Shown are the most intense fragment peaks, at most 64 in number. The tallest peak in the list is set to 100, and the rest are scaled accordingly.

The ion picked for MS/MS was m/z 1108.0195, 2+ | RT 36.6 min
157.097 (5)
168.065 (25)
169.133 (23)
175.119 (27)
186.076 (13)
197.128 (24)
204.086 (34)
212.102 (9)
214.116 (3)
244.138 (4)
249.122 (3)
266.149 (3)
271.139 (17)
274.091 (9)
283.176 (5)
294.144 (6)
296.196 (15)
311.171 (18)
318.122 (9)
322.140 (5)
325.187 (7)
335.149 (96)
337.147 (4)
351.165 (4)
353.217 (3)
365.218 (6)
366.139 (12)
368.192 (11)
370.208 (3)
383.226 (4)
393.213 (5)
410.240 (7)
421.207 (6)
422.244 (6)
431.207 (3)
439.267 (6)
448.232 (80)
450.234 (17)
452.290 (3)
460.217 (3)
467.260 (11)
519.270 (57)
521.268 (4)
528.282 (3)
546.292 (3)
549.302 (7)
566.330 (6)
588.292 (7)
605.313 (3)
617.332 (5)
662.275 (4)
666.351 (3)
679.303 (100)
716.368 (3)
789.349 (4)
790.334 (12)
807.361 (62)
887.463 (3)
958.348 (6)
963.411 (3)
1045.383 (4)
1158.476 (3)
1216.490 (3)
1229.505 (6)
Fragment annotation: [(175.12, "y1 +R"), (335.15, "y2 +C[+57.0215]"), (448.23, "y3 +L"), (519.27, "y4 +A"), (679.30, "y5 +C[+57.0215]"), (807.36, "y6 +Q"), (958.35, "y7 +C[+47.9847]"), (1045.38, "y8 +S"), (1158.48, "y9 +L"), (1229.51, "y10 +A"), (157.10, "b2 +GV"), (271.14, "b3 +N"), (368.19, "b4 +P"), (467.26, "b5 +V"), (566.33, "b6 +V"), (887.46, "b9 +SYA"), (318.12, "y2-NH3"), (431.21, "y3-NH3"), (662.28, "y5-NH3"), (790.33, "y6-NH3"), (351.17, "b4-NH3"), (450.23, "b5-NH3"), (549.30, "b6-NH3"), (439.27, "a5"), (169.13, "internal-PV-CO"), (197.13, "internal-PV"), (212.10, "internal-NP"), (214.12, "internal-VN"), (296.20, "internal-PVV"), (311.17, "internal-VNP"), (322.14, "internal-SYA"), (383.23, "internal-PVVS"), (410.24, "internal-VNPV"), (421.21, "internal-VSYA"), (546.29, "internal-PVVSY"), (617.33, "internal-PVVSYA")]
Likeliest peptide: GVNPVVSYAVALSC[+47.9847]QC[+57.0215]ALC[+57.0215]R [90%]
Chemical formula: C91H151N27O31S3; Mass error: +0.6 ppm; Explained intensity: 78%; Neutral mass: 2214.024 Da; Order taken from the database: G1-V2, S7-A9

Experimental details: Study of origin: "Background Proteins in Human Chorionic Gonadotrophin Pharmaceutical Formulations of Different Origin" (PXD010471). Organism(s): Homo sapiens. Formulations dissolved in 50 mM TEAB, reduced with DTT, alkylated with iodoacetamide, trypsin-digested overnight; LC-MS/MS on a Q Exactive. The protease here was trypsin. Instrument: Q Exactive (fragmentation by HCD).